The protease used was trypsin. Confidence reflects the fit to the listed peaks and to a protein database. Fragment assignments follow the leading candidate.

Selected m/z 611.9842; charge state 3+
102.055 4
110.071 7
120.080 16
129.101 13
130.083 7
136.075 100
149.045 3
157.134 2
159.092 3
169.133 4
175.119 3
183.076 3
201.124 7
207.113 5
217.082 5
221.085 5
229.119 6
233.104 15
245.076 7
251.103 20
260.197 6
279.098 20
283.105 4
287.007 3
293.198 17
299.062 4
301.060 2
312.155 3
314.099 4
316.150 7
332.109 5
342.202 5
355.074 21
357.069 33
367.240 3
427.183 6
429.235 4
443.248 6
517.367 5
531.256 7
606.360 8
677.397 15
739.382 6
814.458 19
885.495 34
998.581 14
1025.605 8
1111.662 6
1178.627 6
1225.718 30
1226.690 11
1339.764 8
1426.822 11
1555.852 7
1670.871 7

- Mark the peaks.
  260.20 = y2, 606.36 = y6, 677.40 = y7, 814.46 = y8, 885.50 = y9, 443.25 = y9 2+, 998.58 = y10, 1111.66 = y11, 1226.69 = y12, 1339.76 = y13, 1426.82 = y14, 1555.85 = y15, 1670.87 = y16, 279.10 = b2, 129.10 = y1-H2O, 251.10 = a2, 201.12 = SI internal, 217.08 = ES internal, 229.12 = ID internal, 245.08 = DE internal, 314.10 = DES-H2O internal, 316.15 = SID internal, 332.11 = DES internal, 342.20 = IDL internal, 429.24 = SIDL internal, 102.06 = immonium E, 110.07 = immonium H, 120.08 = immonium F, 136.08 = immonium Y

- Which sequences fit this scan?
  - YDESIDLIAHAAGAFLK: 99%